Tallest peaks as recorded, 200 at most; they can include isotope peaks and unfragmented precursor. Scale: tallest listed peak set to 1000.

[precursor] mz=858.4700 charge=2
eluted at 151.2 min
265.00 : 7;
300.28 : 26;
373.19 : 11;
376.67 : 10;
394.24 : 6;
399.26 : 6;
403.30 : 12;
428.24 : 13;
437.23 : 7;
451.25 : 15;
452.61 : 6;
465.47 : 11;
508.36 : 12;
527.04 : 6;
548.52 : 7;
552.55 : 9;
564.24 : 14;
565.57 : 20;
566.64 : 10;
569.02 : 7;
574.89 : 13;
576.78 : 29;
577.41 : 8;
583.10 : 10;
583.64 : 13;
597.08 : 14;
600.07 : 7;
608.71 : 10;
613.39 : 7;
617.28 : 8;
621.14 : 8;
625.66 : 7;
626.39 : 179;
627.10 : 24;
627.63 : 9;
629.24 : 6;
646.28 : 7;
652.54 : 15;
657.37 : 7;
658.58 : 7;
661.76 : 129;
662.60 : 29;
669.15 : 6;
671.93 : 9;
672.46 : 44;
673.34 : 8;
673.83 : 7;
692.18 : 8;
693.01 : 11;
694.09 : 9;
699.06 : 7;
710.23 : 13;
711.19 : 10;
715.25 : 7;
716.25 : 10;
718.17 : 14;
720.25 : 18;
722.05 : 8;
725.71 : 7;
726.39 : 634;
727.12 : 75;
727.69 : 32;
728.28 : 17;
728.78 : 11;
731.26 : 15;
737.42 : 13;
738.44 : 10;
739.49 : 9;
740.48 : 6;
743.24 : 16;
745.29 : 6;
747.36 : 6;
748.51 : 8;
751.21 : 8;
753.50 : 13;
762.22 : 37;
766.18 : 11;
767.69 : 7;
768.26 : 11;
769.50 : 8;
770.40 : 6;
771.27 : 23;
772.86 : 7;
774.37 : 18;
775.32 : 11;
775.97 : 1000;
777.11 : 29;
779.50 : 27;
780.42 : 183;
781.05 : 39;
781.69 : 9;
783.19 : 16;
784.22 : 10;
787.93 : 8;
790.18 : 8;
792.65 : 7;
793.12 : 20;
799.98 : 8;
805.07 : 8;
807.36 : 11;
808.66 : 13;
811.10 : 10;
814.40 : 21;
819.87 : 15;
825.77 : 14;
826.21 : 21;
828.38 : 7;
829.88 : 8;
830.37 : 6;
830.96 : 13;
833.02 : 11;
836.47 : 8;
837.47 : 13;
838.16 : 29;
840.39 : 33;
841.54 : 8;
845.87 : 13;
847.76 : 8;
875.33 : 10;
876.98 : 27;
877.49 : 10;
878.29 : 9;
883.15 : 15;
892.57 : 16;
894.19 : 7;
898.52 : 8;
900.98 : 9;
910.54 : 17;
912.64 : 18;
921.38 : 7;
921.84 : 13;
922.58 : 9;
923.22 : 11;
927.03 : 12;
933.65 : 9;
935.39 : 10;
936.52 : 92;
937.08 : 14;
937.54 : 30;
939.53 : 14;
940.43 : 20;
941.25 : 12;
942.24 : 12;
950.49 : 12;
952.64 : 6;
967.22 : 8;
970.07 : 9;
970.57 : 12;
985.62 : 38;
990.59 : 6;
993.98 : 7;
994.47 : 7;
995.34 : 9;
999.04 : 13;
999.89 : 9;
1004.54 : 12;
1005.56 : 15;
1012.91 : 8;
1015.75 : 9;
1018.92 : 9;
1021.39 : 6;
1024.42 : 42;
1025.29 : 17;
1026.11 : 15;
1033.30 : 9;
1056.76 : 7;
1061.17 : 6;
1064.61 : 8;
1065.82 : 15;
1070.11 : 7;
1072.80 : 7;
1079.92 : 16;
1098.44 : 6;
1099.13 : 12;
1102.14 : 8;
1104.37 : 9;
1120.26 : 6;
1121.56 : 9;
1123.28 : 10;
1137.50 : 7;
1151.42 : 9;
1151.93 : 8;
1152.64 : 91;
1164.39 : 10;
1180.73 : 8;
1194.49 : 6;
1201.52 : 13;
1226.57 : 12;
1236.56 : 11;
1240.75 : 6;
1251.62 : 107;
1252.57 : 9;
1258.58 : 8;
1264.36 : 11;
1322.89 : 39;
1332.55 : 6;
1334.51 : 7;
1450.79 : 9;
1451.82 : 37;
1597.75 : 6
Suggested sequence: [TMTpro]-FLSQPFQVAEVF
Confidence in the match: 90%
PTMs: a TMTpro tag on the N-terminus | Theoretical neutral mass: 1714.9255 Da | Mass error: -0.0 ppm | Intensity explained: 12% | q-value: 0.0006 | From protein: ATP synthase F(1) complex catalytic subunit beta, mitochondrial (Atp5f1b, P56480) | Location: 463-474 | Organism: Mus musculus | Cleavage: one end was not made by the enzyme
Annotated peaks: 780.42 (b4), 936.52 (y8), 1152.64 (b7), 1251.62 (b8), 1252.57 (b8 isotope), 1322.89 (b9), 1451.82 (b10)

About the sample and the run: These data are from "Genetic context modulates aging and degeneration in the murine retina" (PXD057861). The sample was sourced from Mus musculus. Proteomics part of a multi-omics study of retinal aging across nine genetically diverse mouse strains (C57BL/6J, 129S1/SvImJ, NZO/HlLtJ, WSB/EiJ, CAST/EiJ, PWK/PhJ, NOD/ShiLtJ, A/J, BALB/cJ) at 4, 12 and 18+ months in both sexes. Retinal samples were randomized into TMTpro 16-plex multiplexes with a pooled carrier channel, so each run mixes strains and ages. Conditions of this sample: material: retina; mixed conditions: nine mouse strains at 4, 12 and 18 months, both sexes, plus pooled carrier channel. The peptides come from proteins digested with trypsin. The fragmentation method was CID, and the measurements were made on Orbitrap Eclipse. Expect fragment mass errors of up to 0.5 m/z.